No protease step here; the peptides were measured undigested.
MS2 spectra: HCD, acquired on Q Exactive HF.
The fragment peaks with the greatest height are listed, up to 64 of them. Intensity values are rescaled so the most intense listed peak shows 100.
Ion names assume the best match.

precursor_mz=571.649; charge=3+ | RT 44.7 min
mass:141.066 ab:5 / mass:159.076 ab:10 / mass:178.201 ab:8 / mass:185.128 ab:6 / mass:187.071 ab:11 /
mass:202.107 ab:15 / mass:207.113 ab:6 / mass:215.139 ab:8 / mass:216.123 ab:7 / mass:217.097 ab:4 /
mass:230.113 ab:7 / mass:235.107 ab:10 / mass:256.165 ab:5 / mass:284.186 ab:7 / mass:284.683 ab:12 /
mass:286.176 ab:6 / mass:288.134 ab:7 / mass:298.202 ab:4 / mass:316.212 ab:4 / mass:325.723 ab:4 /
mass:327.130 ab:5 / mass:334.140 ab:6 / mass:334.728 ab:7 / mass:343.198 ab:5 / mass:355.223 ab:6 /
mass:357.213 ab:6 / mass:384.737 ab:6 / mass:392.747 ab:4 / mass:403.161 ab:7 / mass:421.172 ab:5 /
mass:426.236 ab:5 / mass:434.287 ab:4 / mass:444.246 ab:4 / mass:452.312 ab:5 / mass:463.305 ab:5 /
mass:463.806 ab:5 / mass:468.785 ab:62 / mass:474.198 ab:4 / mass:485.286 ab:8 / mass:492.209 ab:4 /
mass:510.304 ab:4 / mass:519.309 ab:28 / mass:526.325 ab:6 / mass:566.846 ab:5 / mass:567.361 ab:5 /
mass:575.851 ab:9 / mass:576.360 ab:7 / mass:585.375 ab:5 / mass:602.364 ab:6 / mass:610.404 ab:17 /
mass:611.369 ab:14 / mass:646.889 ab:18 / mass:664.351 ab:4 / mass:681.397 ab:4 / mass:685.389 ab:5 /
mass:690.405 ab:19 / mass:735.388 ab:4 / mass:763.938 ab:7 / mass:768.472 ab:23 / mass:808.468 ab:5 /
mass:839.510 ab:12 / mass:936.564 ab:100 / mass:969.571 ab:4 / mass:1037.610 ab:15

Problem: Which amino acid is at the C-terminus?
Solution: K = lysine.

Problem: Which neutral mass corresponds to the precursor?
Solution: 1711.925 Da, found by subtracting 1.00728 from the m/z and multiplying the difference by 3.

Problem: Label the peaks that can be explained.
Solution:
  159.08 a2
  185.13 int AL
  187.07 b2
  207.11 int FS-CO
  215.14 int LT
  217.10 int FS-H2O
  230.11 int SAA
  235.11 int FS
  256.17 int AAL
  286.18 int ALT
  334.14 b3
  343.20 int SAAL
  357.21 int AALT
  384.74 y7²⁺
  403.16 b4-H2O
  421.17 b4
  468.79 y9²⁺
  474.20 b5-H2O
  492.21 b5
  510.30 y10-H2O²⁺
  519.31 y10²⁺
  566.85 y11-H2O²⁺
  575.85 y11²⁺
  602.36 y12-H2O²⁺
  610.40 y5
  611.37 y12²⁺
  646.89 y13²⁺
  681.40 y14-H2O²⁺
  690.41 y14²⁺
  763.94 y15²⁺
  768.47 y7
  839.51 y8
  936.56 y9
  1037.61 y10

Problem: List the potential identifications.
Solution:
1. ADFSAALTPASAPRPLK, 0.99

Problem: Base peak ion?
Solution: Ion y9 is the peak at m/z 936.564: the last 9 residues (PASAPRPLK), charge 1+.

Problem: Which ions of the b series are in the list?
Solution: b2, b3, b4 and b5.

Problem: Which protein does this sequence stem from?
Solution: AT-hook motif nuclear-localized protein (LOC112288850, A0A2K1JUG8), residues 269 to 285.

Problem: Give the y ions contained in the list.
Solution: y5, y7, y8, y9, y10, y11, y12, y13, y14 and y15.